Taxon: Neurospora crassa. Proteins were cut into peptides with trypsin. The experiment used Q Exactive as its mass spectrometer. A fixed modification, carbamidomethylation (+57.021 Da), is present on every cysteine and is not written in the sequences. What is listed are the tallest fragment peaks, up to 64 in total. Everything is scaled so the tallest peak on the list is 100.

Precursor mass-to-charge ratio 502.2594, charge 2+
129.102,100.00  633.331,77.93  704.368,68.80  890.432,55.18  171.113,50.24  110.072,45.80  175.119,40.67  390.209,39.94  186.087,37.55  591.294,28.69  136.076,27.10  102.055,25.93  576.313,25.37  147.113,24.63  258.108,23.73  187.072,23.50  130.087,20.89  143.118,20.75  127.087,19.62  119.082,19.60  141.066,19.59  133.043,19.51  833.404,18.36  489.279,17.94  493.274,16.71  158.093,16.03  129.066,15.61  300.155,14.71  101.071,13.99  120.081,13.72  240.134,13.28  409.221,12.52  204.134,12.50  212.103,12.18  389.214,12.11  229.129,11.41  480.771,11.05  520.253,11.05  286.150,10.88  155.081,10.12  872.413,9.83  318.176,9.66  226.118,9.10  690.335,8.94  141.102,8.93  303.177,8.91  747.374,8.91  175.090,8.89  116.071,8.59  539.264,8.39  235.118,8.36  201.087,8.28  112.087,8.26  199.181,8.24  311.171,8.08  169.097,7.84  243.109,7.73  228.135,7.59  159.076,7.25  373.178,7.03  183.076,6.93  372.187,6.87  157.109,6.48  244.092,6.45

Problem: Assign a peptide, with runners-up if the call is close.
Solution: LGEAGSVSGAR
Confidence in the match: firm

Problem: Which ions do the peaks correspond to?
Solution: 102.06 -> Imm-E; 112.09 -> Imm-R-NH3; 143.12 -> a2; 157.11 -> y1-H2O; 158.09 -> y1-NH3; 171.11 -> b2; 175.12 -> y1; 229.13 -> y2-NH3; 258.11 -> int(GEA); 286.15 -> y3-NH3; 300.16 -> b3; 303.18 -> y3; 390.21 -> y4; 489.28 -> y5; 576.31 -> y6; 633.33 -> y7; 704.37 -> y8; 833.40 -> y9; 872.41 -> y10-H2O; 890.43 -> y10